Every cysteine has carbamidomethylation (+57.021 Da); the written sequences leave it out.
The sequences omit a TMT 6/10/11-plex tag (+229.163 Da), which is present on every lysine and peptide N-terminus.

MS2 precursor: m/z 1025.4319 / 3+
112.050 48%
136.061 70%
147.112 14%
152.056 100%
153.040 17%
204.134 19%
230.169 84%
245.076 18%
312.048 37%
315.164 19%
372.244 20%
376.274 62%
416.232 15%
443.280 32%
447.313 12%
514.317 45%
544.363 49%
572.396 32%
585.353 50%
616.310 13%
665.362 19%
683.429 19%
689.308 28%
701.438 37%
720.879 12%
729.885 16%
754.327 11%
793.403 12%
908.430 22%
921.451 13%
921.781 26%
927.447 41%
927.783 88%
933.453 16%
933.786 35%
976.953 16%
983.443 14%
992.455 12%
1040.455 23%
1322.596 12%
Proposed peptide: GEAERGS(+79.97)GGS(+79.97)S(+79.97)GDELREDDEPVK (favoured, 75%); else other (outside chance, 25%)
Precursor neutral mass: 3073.274 Da
Peak assignments: y(1) = 376.274 | y(3) = 572.396 | y(4) = 701.438 | y(9)++ = 665.362 | y(10)++ = 729.885 | b(2) = 416.232 | b(4) = 616.310 | y(4)-H2O = 683.429 | y(10)-H2O++ = 720.879 | intact tag = 230.169

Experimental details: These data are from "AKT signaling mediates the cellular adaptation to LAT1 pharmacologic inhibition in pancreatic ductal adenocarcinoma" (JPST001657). Species of origin: Homo sapiens. Digestion protease: trypsin. MS used: Q Exactive.